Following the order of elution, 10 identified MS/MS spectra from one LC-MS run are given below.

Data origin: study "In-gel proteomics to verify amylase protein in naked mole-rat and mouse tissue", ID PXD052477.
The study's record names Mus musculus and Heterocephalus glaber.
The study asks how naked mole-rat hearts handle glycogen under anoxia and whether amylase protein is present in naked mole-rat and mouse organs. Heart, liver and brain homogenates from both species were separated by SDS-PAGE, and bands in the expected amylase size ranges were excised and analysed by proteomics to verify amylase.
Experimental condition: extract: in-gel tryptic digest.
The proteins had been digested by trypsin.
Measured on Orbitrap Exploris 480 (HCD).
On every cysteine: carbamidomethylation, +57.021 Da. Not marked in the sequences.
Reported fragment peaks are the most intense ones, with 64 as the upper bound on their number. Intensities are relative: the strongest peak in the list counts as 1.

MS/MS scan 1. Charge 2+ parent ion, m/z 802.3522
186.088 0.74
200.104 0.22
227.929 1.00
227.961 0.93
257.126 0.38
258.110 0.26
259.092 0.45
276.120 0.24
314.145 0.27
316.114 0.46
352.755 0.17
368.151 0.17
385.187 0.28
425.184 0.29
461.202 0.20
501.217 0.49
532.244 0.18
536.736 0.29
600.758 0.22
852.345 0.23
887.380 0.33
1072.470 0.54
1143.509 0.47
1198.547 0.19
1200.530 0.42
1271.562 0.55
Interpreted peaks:
276.12,y2 +QE
461.20,y5 +GAG
532.24,y6 +A
887.38,b8
501.22,b10(2+) +GG
1072.47,b11 +A
536.74,b11(2+)
1143.51,b12 +A
1200.53,b13 +G
600.76,b13(2+)
1271.56,b14 +A
258.11,y2-H2O
259.09,y2-NH3
316.11,y3-NH3
186.09,int. QG
200.10,int. GAA
257.13,int. QQ
314.15,int. QQG
Best candidate: KGDDQSQQGGAAGAGQE (good, 90%)

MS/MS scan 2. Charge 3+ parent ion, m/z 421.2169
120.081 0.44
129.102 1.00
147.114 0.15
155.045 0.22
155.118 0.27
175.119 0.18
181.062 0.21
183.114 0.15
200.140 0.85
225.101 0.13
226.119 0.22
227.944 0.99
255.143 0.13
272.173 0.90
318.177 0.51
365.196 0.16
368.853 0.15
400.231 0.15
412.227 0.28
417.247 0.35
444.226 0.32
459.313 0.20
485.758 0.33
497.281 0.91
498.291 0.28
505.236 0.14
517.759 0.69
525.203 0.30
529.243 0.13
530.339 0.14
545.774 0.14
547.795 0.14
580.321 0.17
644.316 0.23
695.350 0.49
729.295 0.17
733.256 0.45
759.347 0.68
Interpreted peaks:
175.12,y1 +R
272.17,y2 +P
400.23,y3 +Q
497.28,y4 +P
644.32,y5 +M(ox)
759.35,y6 +D
444.23,y7(2+) +K
517.76,y8(2+) +F
255.14,y2-NH3
580.32,y5-CH4SO
695.35,y6-CH4SO
412.23,y7-CH4SO(2+)
485.76,y8-CH4SO(2+)
200.14,a2
226.12,int. PQ
120.08,Imm-F
Best candidate: NLFKDM(ox)PQPR (firm, 99%)

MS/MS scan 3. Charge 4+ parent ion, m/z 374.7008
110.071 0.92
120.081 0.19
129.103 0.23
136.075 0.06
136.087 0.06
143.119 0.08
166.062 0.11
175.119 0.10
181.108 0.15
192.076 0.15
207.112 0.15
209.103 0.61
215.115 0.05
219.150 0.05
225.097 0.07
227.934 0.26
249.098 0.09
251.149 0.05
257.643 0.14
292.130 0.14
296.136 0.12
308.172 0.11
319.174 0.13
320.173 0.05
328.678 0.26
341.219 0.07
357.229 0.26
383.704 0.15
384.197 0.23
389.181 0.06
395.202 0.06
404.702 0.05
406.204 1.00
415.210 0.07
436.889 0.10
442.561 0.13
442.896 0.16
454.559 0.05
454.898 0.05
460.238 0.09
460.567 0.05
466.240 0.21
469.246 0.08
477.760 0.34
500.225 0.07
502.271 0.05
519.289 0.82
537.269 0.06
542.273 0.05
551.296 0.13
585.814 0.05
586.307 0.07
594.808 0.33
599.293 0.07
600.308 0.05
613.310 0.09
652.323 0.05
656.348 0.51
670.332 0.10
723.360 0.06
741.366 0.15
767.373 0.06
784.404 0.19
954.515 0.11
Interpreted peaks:
175.12,y1 +R
319.17,y3 +SG
406.20,y4 +S
519.29,y5 +L
656.35,y6 +H
328.68,y6(2+)
784.40,y7 +Q
954.52,y9 +GL
477.76,y9(2+)
551.30,y10(2+) +F
594.81,y11(2+) +S
442.56,y12(3+) +H
466.24,y13(3+) +A
308.17,b3 +VAH
395.20,b4 +S
542.27,b5 +F
599.29,b6 +G
215.12,y2-NH3
389.18,y4-NH3
767.37,y7-NH3
383.70,y7-H2O(2+)
384.20,y7-NH3(2+)
469.25,y9-NH3(2+)
143.12,a2
181.11,int. AH-CO
209.10,int. AH
225.10,int. HS
251.15,int. HL
292.13,int. SFG
296.14,int. AHS
110.07,Imm-H
120.08,Imm-F
442.90,y12(3+) 13C
Best candidate: VAHSFGLQHLSSGR (firm, 99%)

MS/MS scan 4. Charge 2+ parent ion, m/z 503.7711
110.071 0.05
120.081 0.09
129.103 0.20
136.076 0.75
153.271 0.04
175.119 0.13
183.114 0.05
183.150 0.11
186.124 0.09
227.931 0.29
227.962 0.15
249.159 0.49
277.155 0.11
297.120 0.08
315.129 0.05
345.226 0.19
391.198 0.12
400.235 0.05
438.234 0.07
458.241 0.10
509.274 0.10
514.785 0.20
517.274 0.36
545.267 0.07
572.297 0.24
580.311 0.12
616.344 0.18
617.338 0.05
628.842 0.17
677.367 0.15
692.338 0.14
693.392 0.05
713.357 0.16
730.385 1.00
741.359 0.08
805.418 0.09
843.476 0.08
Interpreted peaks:
175.12,y1 +R
345.23,y3 +VA
517.27,y5 +GD
616.34,y6 +V
730.39,y7 +N
843.48,y8 +I
277.16,b2 +YI
391.20,b3 +N
713.36,y7-NH3
249.16,a2
136.08,Imm-Y
Best candidate: YINVGDVAR (firm, 99%)

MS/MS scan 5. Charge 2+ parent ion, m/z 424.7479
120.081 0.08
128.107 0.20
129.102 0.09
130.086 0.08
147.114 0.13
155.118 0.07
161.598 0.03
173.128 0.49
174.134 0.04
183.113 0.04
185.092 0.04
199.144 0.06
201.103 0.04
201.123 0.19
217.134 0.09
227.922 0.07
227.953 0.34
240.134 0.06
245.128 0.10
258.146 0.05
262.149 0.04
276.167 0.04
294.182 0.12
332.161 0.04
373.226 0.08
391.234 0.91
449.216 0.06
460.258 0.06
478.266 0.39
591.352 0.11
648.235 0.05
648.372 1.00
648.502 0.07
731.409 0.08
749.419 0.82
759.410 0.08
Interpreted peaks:
147.11,y1 +K
294.18,y2 +F
391.23,y3 +P
478.27,y4 +S
591.35,y5 +L
648.37,y6 +G
749.42,y7 +T
201.12,b2 +VT
258.15,b3 +G
129.10,y1-H2O
130.09,y1-NH3
373.23,y3-H2O
460.26,y4-H2O
731.41,y7-H2O
183.11,b2-H2O
240.13,b3-H2O
173.13,a2
185.09,int. SP
217.13,int. PF-CO
245.13,int. PF
332.16,int. SPF
120.08,Imm-F
Best candidate: VTGLSPFK (firm, 99%)

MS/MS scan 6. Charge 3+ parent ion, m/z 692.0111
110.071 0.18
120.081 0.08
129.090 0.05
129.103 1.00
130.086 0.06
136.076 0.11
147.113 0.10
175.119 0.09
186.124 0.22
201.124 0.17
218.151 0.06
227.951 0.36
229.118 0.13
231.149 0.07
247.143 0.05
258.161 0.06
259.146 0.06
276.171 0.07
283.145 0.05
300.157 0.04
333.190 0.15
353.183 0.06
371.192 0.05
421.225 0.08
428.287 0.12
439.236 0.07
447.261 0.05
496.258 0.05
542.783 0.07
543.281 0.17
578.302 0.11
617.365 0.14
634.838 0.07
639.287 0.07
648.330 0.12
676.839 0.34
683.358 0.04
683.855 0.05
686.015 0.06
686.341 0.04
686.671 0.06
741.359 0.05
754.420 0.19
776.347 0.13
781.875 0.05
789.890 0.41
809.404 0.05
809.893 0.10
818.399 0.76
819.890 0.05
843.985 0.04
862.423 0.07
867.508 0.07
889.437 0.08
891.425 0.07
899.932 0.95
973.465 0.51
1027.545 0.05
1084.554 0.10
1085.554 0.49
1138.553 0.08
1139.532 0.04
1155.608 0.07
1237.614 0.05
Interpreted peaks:
175.12,y1 +R
333.19,y3 +AS
648.33,y12(2+)
676.84,y13(2+) +G
741.36,y14(2+) +E
789.89,y15(2+) +P
818.40,y16(2+) +G
899.93,y17(2+) +Y
973.47,y18(2+) +F
276.17,b2 +KF
439.24,b3 +Y
496.26,b4 +G
862.42,y8-NH3
809.89,y16-NH3(2+)
891.43,y17-NH3(2+)
258.16,b2-H2O
259.15,b2-NH3
421.23,b3-H2O
686.34,precursor-NH3(3+)
247.14,int. VF
120.08,Imm-F
136.08,Imm-Y
686.67,precursor-NH3(3+) 13C
Best candidate: KFYGPEGPYGVFAGRDASR (firm, 99%)

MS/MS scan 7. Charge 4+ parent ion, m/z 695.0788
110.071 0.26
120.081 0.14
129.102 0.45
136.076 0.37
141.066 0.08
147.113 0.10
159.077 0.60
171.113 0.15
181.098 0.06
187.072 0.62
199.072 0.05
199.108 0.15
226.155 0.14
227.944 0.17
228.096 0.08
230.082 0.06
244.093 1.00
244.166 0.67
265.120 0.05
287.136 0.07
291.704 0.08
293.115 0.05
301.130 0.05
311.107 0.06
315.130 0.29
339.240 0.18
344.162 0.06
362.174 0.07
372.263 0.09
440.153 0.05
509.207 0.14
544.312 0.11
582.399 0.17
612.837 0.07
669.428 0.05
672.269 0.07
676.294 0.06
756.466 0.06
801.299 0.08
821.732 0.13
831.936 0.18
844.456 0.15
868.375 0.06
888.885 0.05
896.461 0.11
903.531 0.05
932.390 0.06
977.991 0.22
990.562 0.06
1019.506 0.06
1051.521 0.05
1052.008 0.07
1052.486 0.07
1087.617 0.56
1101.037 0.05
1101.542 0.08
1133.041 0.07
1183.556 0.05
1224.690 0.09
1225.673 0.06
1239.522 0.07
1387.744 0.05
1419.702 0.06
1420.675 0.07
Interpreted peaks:
147.11,y1 +K
244.17,y2 +P
372.26,y3 +K
582.40,y5 +PL
291.70,y5(2+)
669.43,y6 +S
756.47,y7 +S
903.53,y8 +F
990.56,y9 +S
1087.62,y10 +P
544.31,y10(2+)
1224.69,y11 +H
612.84,y11(2+)
1387.74,y12 +Y
831.94,y14(2+) +FQ
896.46,y15(2+) +E
977.99,y16(2+) +Y
1051.52,y17(2+) +M(ox)
1133.04,y18(2+) +Y
1183.56,y19(2+) +T
821.73,y20(3+) +P
187.07,b2 +DA
244.09,b3 +G
315.13,b4 +A
676.29,b7 +PTY
129.10,y1-H2O
226.16,y2-H2O
1019.51,y17-CH4SO(2+)
1101.04,y18-CH4SO(2+)
159.08,a2
287.14,a4
171.11,int. PT-CO
181.10,int. PT-H2O
199.11,int. PT
265.12,int. TY
293.12,int. YE
301.13,int. YH
311.11,int. YM(ox)
339.24,int. PLK
344.16,int. PTY-H2O
362.17,int. PTY
509.21,int. PTYM(ox)
672.27,int. PTYM(ox)Y
110.07,Imm-H
120.08,Imm-F
136.08,Imm-Y
1101.54,y18-CH4SO(2+) 13C
Best candidate: DAGAPTYM(ox)YEFQYHPSFSSPLKPK (firm, 99%)

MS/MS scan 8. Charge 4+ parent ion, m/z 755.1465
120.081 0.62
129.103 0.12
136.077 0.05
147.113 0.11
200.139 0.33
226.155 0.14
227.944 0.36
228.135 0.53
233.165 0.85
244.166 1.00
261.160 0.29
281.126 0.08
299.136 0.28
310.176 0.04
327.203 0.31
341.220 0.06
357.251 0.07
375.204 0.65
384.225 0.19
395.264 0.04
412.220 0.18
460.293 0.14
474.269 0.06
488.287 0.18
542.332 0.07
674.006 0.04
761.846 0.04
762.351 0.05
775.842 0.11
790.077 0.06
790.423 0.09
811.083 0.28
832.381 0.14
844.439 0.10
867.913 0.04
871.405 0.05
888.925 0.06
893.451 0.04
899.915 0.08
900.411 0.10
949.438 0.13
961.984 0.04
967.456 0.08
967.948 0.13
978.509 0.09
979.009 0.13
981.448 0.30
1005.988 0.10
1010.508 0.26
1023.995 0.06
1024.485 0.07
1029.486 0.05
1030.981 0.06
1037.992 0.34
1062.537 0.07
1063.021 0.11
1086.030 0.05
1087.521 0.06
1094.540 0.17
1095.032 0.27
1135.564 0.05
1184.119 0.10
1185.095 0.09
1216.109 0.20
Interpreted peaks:
147.11,y1 +K
244.17,y2 +P
357.25,y3 +I
893.45,y15(2+)
961.98,y16(2+) +H
1010.51,y17(2+) +P
674.01,y17(3+)
1216.11,y21(2+)
811.08,y21(3+)
261.16,b2 +FI
375.20,b3 +N
488.29,b4 +L
129.10,y1-H2O
226.16,y2-H2O
978.51,y17-CH4SO(2+)
1184.12,y21-CH4SO(2+)
233.17,a2
460.29,a4
200.14,int. IN-CO
228.14,int. IN
281.13,int. PSN-H2O
299.14,int. PSN
327.20,int. NLV
341.22,int. INL
412.22,int. PSNL
120.08,Imm-F
136.08,Imm-Y
979.01,y17-CH4SO(2+) 13C
Best candidate: FINLVPSNLPHEATRDTM(ox)FQGYLIPK (good, 90%)

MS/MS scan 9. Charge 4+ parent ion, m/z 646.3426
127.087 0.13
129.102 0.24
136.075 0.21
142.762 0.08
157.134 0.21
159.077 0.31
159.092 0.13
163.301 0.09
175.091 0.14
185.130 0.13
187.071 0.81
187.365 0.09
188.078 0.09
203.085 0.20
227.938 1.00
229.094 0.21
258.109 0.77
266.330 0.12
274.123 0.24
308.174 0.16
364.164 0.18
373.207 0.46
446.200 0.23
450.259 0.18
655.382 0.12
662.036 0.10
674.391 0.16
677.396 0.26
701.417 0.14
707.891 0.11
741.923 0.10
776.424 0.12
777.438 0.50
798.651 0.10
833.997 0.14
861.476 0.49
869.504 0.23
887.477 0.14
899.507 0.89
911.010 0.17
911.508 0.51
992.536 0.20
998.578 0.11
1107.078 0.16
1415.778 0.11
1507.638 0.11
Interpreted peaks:
373.21,y3 +PEK
701.42,y6 +SLK
707.89,y12(2+)
776.42,y13(2+) +H
861.48,y15(2+) +GI
911.01,y16(2+) +V
992.54,y17(2+) +Y
662.04,y17(3+)
187.07,b2 +DA
258.11,b3 +A
129.10,y1-H2O
159.08,a2
229.09,int. GGN
308.17,int. GIH
136.08,Imm-Y
159.09,Imm-W
Best candidate: DAALGGNYVGIHPM(ox)GLLWSLKPEK (good, 90%)

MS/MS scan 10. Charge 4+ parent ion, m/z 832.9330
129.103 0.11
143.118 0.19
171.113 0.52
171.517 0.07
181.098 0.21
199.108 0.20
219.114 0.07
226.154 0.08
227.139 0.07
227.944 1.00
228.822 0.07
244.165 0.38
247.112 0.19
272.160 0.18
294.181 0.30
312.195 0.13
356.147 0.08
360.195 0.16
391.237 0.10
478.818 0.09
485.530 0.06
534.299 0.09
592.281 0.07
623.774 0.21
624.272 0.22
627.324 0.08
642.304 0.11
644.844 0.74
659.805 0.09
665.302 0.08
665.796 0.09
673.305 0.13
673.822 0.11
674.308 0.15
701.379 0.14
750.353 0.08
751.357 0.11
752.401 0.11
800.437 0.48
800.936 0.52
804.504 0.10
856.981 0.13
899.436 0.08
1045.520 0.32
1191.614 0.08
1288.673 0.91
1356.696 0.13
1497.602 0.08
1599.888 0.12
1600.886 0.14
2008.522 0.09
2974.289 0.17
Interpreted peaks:
244.17,y2 +PK
391.24,y3 +F
804.50,y7
1191.61,y10 +EEE
1288.67,y11 +P
644.84,y11(2+)
701.38,y12(2+) +I
1599.89,y14 +PT
800.44,y14(2+)
856.98,y15(2+) +L
171.11,b2 +VA
272.16,b3 +T
129.10,y1-H2O
226.15,y2-H2O
227.14,y2-NH3
294.18,y5-H2O(2+)
750.35,b14-H2O(2+)
143.12,a2
181.10,int. TP-H2O
199.11,int. TP
219.11,int. VM(ox)-CO
247.11,int. VM(ox)
312.20,int. LPT
356.15,int. PEE
360.20,int. M(ox)VL
800.94,y14(2+) 13C
1600.89,y14 13C
Best candidate: VATPVDWKDGDSVM(ox)VLPTIPEEEAKTLFPK (good, 90%)